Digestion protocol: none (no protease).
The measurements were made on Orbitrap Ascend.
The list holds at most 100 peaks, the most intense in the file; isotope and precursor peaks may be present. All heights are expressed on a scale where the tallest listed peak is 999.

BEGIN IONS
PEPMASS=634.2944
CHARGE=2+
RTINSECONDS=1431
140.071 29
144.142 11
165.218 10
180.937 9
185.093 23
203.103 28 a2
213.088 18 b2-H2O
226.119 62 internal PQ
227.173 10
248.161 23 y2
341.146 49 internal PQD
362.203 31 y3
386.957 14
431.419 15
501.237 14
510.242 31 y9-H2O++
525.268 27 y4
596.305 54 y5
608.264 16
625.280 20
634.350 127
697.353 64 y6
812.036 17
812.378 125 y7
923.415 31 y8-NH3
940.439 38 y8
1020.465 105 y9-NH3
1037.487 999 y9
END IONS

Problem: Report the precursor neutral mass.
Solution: Take the m/z, subtract 1.00728, multiply what remains by 2, and you get 1266.574 Da.

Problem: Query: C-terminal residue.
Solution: Lysine (K)

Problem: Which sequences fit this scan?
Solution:
#1 ETPQDTAYNTK [very strong, 99%]

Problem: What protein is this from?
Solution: Phosphatidylserine synthase 2 (PTDSS2, Q9BVG9), residues 84 to 94.